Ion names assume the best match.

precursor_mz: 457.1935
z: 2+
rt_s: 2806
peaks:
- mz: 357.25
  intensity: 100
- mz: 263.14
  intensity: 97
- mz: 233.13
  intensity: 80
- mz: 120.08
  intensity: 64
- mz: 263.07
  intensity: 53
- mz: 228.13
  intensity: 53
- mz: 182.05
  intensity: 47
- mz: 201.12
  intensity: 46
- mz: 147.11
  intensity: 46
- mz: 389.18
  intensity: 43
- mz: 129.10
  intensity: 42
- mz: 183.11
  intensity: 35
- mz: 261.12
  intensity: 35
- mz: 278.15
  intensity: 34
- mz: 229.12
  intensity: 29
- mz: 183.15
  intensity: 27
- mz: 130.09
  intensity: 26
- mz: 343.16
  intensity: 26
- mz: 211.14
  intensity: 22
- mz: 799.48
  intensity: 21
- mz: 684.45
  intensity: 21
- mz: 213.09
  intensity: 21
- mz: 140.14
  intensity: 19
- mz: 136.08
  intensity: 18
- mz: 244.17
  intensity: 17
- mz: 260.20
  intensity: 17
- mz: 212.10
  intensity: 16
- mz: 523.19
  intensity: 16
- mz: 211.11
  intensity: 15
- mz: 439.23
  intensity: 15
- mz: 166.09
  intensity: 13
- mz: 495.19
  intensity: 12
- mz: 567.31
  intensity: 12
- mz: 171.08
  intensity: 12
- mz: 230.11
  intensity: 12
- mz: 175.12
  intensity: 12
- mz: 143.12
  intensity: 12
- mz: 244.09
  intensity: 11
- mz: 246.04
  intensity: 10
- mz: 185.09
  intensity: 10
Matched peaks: 166.09 [y1 +F]; 263.14 [y2 +P]; 263.07 [b2 +DM[Oxidation]]; 523.19 [b4 +PY]; 495.19 [a4]; 389.18 [PYQ internal]; 120.08 [imm(F)]; 136.08 [imm(Y)]
Best candidate: DM[Oxidation]PYQPF (firm)
Mods: oxidation on M2
Molecular formula: C42H56N8O13S
Monoisotopic mass: 912.3688 Da
Error: +4.0 ppm
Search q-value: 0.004
Taxon: Homo sapiens

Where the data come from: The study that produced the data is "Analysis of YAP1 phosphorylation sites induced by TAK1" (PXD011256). Sample: Homo sapiens. Recorded for this sample: strain: HEK293T; material: cells; genotype: Flag-YAP with HA-TAK1 overexpression; extract: anti-Flag immunoprecipitate (YAP). Digest: trypsin. Instrument and fragmentation method: LTQ Orbitrap Elite, HCD.